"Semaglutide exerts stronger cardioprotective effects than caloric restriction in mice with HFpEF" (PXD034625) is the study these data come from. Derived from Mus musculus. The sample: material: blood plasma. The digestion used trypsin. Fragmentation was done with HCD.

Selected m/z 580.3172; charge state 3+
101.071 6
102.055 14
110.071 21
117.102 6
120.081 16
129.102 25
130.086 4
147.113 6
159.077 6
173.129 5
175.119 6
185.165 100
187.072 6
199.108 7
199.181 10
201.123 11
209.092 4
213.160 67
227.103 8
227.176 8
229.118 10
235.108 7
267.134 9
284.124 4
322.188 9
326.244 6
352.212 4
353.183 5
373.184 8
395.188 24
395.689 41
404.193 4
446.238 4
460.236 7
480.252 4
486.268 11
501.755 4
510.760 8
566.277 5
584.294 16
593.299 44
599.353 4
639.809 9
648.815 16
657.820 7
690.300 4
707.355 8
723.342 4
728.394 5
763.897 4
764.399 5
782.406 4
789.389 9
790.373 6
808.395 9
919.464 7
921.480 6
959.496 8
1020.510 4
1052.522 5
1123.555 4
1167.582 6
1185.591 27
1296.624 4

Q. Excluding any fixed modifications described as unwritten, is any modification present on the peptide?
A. No, there is none to report.

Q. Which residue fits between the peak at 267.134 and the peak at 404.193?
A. The difference is 137.059, which corresponds to histidine (H), residue mass 137.059.

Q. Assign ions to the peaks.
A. y(2) +TF (267.134) | y(3) +H (404.193) | y(6) +KQE (789.389) | y(8) +GI (959.496) | y(8)++ (480.252) | y(10) +PE (1185.591) | y(10)++ (593.299) | y(11)++ +E (657.820) | y(12)++ +V (707.355) | y(13)++ +I (763.897) | b(2) +VL (213.160) | b(3) +I (326.244) | y(10)-H2O (1167.582) | y(10)-H2O++ (584.294) | y(11)-H2O (1296.624) | y(11)-H2O++ (648.815) | b(13)-NH3++ (728.394) | a(2) (185.165) | int(EG-CO) (159.077) | int(EG) (187.072) | int(EP-CO) (199.108) | int(LI-CO) (199.181) | int(VE-CO) (201.123) | int(EP-H2O) (209.092) | int(EP) (227.103) | int(LI) (227.176) | int(VE) (229.118) | int(PEG) (284.124) | imm(Q) (101.071) | imm(E) (102.055) | imm(H) (110.071) | imm(F) (120.081) | y(13)++ iso1 (764.399)

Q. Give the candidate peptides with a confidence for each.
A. VLIVEPEGIKQEHTF
Confidence: 99%

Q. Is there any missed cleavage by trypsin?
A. Yes, 1: after K10.